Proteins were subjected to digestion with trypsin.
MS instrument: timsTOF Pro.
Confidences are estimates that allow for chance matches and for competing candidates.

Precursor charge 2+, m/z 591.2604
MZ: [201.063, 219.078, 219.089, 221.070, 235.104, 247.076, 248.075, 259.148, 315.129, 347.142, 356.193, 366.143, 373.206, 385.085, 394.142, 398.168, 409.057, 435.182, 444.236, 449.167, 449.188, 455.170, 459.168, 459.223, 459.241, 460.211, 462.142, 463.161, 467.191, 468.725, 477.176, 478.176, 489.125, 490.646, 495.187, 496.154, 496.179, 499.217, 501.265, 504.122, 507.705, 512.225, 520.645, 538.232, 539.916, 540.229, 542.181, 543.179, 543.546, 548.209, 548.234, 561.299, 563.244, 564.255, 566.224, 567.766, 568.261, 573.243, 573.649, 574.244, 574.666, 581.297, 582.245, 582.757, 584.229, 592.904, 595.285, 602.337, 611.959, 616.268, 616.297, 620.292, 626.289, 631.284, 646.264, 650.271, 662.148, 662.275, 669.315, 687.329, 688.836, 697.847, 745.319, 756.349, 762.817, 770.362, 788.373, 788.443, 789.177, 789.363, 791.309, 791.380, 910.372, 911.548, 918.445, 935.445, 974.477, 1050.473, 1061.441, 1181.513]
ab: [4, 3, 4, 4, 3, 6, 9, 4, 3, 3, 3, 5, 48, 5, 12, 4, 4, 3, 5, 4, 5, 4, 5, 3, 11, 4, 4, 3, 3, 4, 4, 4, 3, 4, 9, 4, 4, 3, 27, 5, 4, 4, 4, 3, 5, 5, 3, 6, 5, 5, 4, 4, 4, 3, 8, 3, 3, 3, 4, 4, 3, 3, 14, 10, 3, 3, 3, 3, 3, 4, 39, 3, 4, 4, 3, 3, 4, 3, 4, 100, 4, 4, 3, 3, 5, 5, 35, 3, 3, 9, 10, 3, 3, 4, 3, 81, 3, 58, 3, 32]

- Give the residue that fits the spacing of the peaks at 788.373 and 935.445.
  The gap comes to 147.072. The residue that fits is phenylalanine (F), residue mass 147.068.

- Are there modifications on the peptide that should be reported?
  No, there is none to report.

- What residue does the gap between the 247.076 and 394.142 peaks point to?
  Spacing 147.066 -> phenylalanine (F), residue mass 147.068.

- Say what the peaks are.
  y3 +PEK at 373.21, y5 +GA at 501.27, y6 +D at 616.30, y7 +A at 687.33, y8 +T at 788.37, y9 +F at 935.45, y10 +D at 1050.47, b2 +MD at 247.08, b3 +F at 394.14, b4 +T at 495.19, b5 +A at 566.22, y7-H2O at 669.32, y8-H2O at 770.36, y9-H2O++ at 459.22, b4-H2O at 477.18, b5-H2O at 548.21, b8-H2O at 791.31, a2 at 219.08, a3 at 366.14, a5 at 538.23, p-H2O++ at 582.25, p-NH3++ at 582.76, p at 1181.51, internal-ADGA at 315.13

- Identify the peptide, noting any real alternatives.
  MDFTADGAPEK, firm, 99%